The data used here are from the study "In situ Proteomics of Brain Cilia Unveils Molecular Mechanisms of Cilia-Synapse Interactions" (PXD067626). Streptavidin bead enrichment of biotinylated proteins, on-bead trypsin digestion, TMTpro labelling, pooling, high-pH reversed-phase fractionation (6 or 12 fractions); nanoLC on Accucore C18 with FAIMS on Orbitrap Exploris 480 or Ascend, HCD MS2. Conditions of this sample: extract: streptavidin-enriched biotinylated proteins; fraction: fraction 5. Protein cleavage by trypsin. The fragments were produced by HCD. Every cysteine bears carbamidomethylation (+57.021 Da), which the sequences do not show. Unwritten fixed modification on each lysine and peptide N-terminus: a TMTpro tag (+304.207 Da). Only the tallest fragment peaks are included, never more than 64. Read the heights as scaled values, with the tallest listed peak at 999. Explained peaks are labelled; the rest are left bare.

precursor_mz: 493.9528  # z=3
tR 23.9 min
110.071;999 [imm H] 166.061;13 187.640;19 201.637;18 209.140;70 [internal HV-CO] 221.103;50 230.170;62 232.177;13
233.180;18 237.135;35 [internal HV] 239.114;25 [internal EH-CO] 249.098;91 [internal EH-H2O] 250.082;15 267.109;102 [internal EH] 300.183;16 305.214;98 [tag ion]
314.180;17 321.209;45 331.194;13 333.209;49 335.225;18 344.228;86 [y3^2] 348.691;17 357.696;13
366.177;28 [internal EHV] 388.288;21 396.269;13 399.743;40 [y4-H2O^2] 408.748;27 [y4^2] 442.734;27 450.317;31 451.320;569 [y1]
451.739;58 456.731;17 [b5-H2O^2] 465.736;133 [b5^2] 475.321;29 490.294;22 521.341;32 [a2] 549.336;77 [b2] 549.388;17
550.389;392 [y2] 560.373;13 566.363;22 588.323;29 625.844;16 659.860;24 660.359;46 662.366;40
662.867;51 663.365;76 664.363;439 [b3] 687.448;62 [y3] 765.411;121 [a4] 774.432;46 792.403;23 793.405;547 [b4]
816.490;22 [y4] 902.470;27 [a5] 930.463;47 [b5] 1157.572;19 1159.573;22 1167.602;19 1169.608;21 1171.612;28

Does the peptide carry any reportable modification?
Nope.

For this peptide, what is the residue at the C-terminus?
Lysine, i.e. K.

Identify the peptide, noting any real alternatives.
PFDEHVK
How sure: strong, 95%

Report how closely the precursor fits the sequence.
Calculation gives m/z 493.9532, hence an error of -0.9 ppm.

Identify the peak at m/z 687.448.
m/z 687.448 represents y3, namely the last 3 residues (HVK), charge 1+.

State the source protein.
Albumin (ALB, P02769, Bos taurus), residues 59 to 65.

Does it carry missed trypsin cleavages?
There are none.